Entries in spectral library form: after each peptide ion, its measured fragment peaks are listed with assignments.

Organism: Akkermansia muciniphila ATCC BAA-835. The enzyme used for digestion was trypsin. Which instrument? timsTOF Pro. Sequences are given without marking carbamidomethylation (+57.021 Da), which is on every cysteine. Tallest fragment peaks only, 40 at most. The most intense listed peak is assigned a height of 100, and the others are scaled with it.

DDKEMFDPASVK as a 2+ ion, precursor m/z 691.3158
1) 355.199|1 <PASV internal>
2) 359.157|1 <b3>
3) 470.189|2 <b4-H2O>
4) 474.277|1
5) 488.199|6 <b4>
6) 501.301|12 <y5>
7) 544.280|2
8) 576.288|4 <y10 2+>
9) 616.328|2 <y6>
10) 617.255|1
11) 619.237|3 <b5>
12) 633.804|2 <y11 2+>
13) 651.281|1
14) 652.280|1
15) 682.308|4 <prec-H2O 2+>
16) 682.391|1
17) 693.328|4
18) 763.395|6 <y7>
19) 838.435|2
20) 881.329|4 <b7>
21) 894.435|7 <y8>
22) 939.374|2
23) 1023.480|6 <y9>
24) 1133.571|2 <y10-H2O>
25) 1266.597|5 <y11>
26) 1277.598|1
27) 1318.605|2
28) 1336.646|4
29) 1338.625|4
30) 1363.610|9
31) 1380.782|21
32) 1381.628|100 <prec>
33) 1383.572|4
Est. probability: 0.99

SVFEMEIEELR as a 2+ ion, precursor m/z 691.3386
1) 212.105|3
2) 249.122|3 <FE-CO internal>
3) 277.119|16 <FE internal>
4) 316.144|3
5) 325.187|12
6) 334.172|6 <b3>
7) 351.200|3
8) 396.224|15
9) 408.157|5 <FEM internal>
10) 417.247|3 <y3>
11) 445.204|7 <b4-H2O>
12) 463.217|12 <b4>
13) 477.263|3
14) 501.221|4
15) 518.248|5
16) 519.187|3
17) 531.290|7
18) 537.197|7 <FEME internal>
19) 542.256|4
20) 546.285|35 <y4>
21) 559.286|9
22) 594.259|8 <b5>
23) 599.785|5
24) 650.278|4
25) 659.368|37 <y5>
26) 676.342|3
27) 695.296|4
28) 723.299|7 <b6>
29) 770.407|4 <y6-H2O>
30) 788.405|38 <y6>
31) 823.406|22
32) 836.386|4 <b7>
33) 919.450|35 <y7>
34) 986.464|16
35) 1048.489|22 <y8>
36) 1057.512|15
37) 1177.555|11 <y9-H2O>
38) 1195.563|45 <y9>
39) 1365.669|6
40) 1381.686|100
Est. probability: 0.99